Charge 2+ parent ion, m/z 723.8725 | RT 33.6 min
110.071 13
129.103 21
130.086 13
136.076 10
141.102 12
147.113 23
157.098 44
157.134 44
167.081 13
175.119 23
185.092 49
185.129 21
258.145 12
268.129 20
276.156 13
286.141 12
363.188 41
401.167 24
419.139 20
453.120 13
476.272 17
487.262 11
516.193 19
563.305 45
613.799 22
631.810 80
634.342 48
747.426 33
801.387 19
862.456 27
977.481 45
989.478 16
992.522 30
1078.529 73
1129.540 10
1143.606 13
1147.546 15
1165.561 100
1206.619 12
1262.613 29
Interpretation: IAPSTDDLASLSEK
How sure: 99%
PTMs: none; Monoisotopic mass: 1445.7250 Da; Explained intensity: 82%; Residues whose order the peaks leave open: I1-A2
Peak identities:
110.071 13 unknown
129.103 21 y1-H2O+
130.086 13 y1-NH3+
136.076 10 unknown
141.102 12 unknown
147.113 23 y1+
157.098 44 int(PS-CO)
157.134 44 a2+
167.081 13 int(PS-H2O)
175.119 23 unknown
185.092 49 int(PS)
185.129 21 b2+
258.145 12 y2-H2O+
268.129 20 int(PST-H2O)
276.156 13 y2+
286.141 12 int(PST)
363.188 41 y3+
401.167 24 int(PSTD)
419.139 20 int(STDD)
453.120 13 unknown
476.272 17 y4+
487.262 11 unknown
516.193 19 int(PSTDD)
563.305 45 y5+
613.799 22 unknown
631.810 80 y12++
634.342 48 y6+
747.426 33 y7+
801.387 19 unknown
862.456 27 y8+
977.481 45 y9+
989.478 16 unknown
992.522 30 unknown
1078.529 73 y10+
1129.540 10 unknown
1143.606 13 unknown
1147.546 15 y11-H2O+
1165.561 100 y11+
1206.619 12 unknown
1262.613 29 y12+

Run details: The sample material stems from Homo sapiens. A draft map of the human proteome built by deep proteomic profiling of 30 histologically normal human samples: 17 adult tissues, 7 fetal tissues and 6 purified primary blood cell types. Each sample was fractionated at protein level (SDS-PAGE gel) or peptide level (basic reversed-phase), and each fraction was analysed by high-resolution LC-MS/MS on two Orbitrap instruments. Conditions of this sample: clinical group: histologically normal; time: adult; material: esophagus; extract: basic reversed-phase peptide fractionation; method: basic reversed-phase fractionation, LTQ Orbitrap Velos; fraction: 02. Fragmentation was carried out by HCD.